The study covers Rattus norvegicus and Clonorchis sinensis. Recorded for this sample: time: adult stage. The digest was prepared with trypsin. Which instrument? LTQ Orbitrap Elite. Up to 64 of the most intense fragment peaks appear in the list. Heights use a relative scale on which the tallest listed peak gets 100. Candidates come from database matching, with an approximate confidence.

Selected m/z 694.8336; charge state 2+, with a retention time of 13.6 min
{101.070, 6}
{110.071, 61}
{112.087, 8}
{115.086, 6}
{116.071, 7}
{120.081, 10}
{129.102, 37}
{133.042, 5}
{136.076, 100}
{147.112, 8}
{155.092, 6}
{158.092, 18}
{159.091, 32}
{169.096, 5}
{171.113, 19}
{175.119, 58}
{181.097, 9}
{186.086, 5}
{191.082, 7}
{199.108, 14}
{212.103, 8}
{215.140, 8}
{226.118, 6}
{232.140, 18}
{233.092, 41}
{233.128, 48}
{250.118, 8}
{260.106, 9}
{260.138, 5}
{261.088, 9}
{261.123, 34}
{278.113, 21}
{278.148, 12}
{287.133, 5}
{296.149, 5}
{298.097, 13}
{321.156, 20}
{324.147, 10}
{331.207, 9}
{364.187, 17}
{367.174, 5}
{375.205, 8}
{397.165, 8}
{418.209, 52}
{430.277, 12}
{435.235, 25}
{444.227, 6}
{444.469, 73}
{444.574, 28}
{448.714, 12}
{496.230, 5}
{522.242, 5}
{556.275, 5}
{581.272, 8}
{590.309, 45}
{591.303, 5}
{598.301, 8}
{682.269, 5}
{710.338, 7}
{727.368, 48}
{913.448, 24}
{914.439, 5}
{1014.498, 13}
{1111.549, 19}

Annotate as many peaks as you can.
{"175.12": "y(1) +R", "232.14": "y(2) +G", "331.21": "y(3) +V", "430.28": "y(4) +V", "590.31": "y(5) +C(+57.02)", "727.37": "y(6) +H", "364.19": "y(6)++", "913.45": "y(7) +W", "1014.50": "y(8) +T", "1111.55": "y(9) +P", "556.28": "y(9)++", "278.11": "b(2) +YN", "158.09": "y(1)-NH3", "710.34": "y(6)-NH3", "448.71": "y(7)-NH3++", "260.11": "b(2)-H2O", "261.09": "b(2)-NH3", "250.12": "a(2)", "171.11": "int. PT-CO", "181.10": "int. PT-H2O", "199.11": "int. PT", "212.10": "int. NP", "296.15": "int. WH-CO", "298.10": "int. HC(+57.02)", "324.15": "int. WH", "397.17": "int. HC(+57.02)V", "522.24": "int. PTWH", "110.07": "imm(H)", "112.09": "imm(R-NH3)", "133.04": "imm(C(cam))", "136.08": "imm(Y)", "159.09": "imm(W)"}

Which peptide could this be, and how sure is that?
{"YNPTWHC(+57.02)VVGR": "high, 99%"}

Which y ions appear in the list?
y1, y2, y3, y4, y5, y6, y7, y8 and y9.

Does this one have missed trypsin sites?
Missed cleavages: none.